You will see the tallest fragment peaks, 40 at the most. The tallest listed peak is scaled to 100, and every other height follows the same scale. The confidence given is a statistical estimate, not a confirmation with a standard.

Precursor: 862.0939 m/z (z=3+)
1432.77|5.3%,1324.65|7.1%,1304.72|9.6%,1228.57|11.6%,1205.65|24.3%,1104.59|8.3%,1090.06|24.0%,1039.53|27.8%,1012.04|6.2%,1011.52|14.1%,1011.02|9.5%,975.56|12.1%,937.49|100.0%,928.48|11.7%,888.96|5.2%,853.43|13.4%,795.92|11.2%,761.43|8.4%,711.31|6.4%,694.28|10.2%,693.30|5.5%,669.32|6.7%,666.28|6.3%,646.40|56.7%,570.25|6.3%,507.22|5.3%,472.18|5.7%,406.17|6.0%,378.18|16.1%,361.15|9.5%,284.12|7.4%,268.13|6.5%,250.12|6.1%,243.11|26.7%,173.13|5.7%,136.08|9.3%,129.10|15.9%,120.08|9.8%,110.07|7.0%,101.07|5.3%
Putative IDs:
#1 AGNYTGFPADGTQVTELTDPVFRK | very strong, 99%
Elemental formula: C115H174N30O38; Theoretical neutral mass: 2583.2605 Da; Precursor error: -0.3 ppm; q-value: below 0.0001; Protein match: Trypsin-like protein serine protease typically periplasmic contain C-terminal PDZ domain-like protein (Amuc_0670, B2UPX2); Protein's organism: Akkermansia muciniphila; Measured neutral mass: 2583.260 Da
Ions assigned: 101.07: a2 | 120.08: immonium F | 129.10: y1-18 | 136.08: immonium Y | 243.11: b3 | 284.12: PAD internal | 378.18: a4 | 406.17: b4 | 507.22: b5 | 570.25: PADGTQ internal | 646.40: y5 | 693.30: b7-18 | 694.28: b7-17 | 711.31: b7 | 761.43: y6 | 795.92: y14^2+ | 853.43: y15^2+ | 888.96: y16^2+ | 928.48: y17-18^2+ | 937.49: y17^2+ | 975.56: y8 | 1011.02: y18^2+ | 1011.52: y18^2+ 13C | 1039.53: y19^2+ | 1090.06: y20^2+ | 1104.59: y9 | 1205.65: y10 | 1304.72: y11 | 1432.77: y12

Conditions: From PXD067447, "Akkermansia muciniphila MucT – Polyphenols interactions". Species: Akkermansia muciniphila ATCC BAA-835. Recorded for this sample: strain: MucT (ATCC BAA-835); material: cells; medium: basal medium; treatment: vehicle control; time: 21 h. The peptides come from proteins digested with trypsin. Instrument and fragmentation method: Orbitrap Exploris 480, HCD.